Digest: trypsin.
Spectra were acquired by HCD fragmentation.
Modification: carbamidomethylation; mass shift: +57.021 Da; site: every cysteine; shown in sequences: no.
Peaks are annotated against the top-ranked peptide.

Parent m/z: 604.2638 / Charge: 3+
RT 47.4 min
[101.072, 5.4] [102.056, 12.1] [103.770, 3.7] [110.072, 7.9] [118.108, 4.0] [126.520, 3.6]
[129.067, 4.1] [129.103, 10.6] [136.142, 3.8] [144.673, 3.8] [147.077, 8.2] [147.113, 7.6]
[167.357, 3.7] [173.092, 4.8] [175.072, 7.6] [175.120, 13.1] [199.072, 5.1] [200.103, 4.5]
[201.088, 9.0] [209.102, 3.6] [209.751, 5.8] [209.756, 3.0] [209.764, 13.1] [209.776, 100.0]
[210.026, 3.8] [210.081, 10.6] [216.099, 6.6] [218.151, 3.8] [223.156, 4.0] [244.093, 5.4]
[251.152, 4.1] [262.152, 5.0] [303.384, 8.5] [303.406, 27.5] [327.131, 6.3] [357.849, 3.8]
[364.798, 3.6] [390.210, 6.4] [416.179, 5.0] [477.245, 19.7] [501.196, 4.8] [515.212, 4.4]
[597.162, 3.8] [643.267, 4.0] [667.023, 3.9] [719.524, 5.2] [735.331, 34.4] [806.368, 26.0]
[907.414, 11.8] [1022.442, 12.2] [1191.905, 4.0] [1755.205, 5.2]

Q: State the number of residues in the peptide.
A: 17 residues long.

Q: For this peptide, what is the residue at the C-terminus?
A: Arginine (R).

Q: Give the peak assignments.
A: y1 = 175.120 | y2 = 262.152 | y3 = 390.210 | y4 = 477.245 | y6 = 735.331 | y7 = 806.368 | y8 = 907.414 | y9 = 1022.442 | b2 = 175.072 | b5-H2O = 501.196 | b7-H2O = 643.267 | a2 = 147.077 | NTEA internal = 416.179 | immonium Q = 101.072 | immonium E = 102.056

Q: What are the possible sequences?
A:
* SSNTEAAQDTAEESQSR: 99%

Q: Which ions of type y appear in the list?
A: y1, y2, y3, y4, y6, y7, y8 and y9.

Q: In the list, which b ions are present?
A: b2.

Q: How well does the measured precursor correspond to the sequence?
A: A theoretical m/z of 604.2610 puts the error at +4.6 ppm.